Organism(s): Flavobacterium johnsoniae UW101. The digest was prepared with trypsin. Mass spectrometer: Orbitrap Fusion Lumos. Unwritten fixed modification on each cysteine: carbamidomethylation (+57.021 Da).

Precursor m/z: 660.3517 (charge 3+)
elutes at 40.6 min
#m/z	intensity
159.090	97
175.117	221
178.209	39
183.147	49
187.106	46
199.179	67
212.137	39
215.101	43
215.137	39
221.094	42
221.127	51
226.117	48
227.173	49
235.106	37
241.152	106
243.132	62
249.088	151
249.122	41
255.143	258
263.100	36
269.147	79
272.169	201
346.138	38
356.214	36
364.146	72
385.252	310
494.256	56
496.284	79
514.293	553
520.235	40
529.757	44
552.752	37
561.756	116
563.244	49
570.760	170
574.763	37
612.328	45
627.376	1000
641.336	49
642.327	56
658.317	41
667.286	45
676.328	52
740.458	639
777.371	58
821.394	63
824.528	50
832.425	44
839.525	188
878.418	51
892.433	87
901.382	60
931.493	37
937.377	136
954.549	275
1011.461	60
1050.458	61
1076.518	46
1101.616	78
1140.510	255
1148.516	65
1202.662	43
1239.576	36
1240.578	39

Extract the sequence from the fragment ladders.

Neutral mass 1978.033 Da (precursor m/z 660.3517, 3+).

y ions in order from the C-terminus, measured from water plus a proton (19.018):
y1 175.117: +156.099 = R
y2 272.169: +97.052 = P
y3 385.252: +113.083 = L/I
y4 514.293: +129.041 = E
y5 627.376: +113.083 = L/I
y6 740.458: +113.082 = L/I
y7 839.525: +99.067 = V
y8 954.549: +115.024 = D
y9 1101.616: +147.067 = F
y10 1202.662: +101.046 = T
Subtract the last y ion from the whole peptide (MH+): 776.38 = residues not identified by this step

In the b series, reading runs from the N-terminus and begins at a proton (1.007):
b2 249.088: +248.081 = maybe M(+15.99) + T; order not shown
b(n) 563.244: +314.156 = maybe K + W, or Q + W; order not shown
b(n) 676.328: +113.084 = L/I
b(n) 777.371: +101.043 = T
b(n) 878.418: +101.047 = T
b(n) 1140.510: +262.092 = maybe D + F, or M + M; order not shown
b(n) 1239.576: +99.066 = V

What the steps support is <gap 248.081><gap 314.156>LTTFDVLLELPR; they leave the rest open. Mass does not tell L from I, so L stands for either.

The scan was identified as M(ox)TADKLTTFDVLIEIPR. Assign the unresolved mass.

The gap of 248.081 is M(ox)T, calculated 248.083.
The gap of 314.156 is ADK, calculated 314.159.
Calculated mass 1978.045 Da; observed 1978.033 Da.

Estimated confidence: 99%
Peak labels:
| m/z | ion |
|---|---|
| 175.117 | y1 |
| 272.169 | y2 |
| 385.252 | y3 |
| 514.293 | y4 |
| 627.376 | y5 |
| 740.458 | y6 |
| 839.525 | y7 |
| 954.549 | y8 |
| 1101.616 | y9 |
| 1202.662 | y10 |
| 249.088 | b2 |
| 563.244 | b5 |
| 676.328 | b6 |
| 777.371 | b7 |
| 878.418 | b8 |
| 1140.510 | b10 |
| 570.760 | b10^2+ |
| 1239.576 | b11 |
| 255.143 | y2-17 |
| 496.284 | y4-18 |
| 612.328 | b6-64 |
| 658.317 | b6-18 |
| 1076.518 | b10-64 |
| 561.756 | b10-18^2+ |
| 221.094 | a2 |
| 187.106 | internal DV-28 |
| 199.179 | internal LI-28 |
| 215.101 | internal DV |
| 215.137 | internal LT |
| 221.127 | internal TF-28 |
| 227.173 | internal LI |
| 235.106 | internal FD-28 |
| 243.132 | internal IE |
| 249.122 | internal TF |
| 263.100 | internal FD |
| 346.138 | internal TFD-18 |
| 356.214 | internal LIE |
| 364.146 | internal TFD |
| 1240.578 | b11 13C |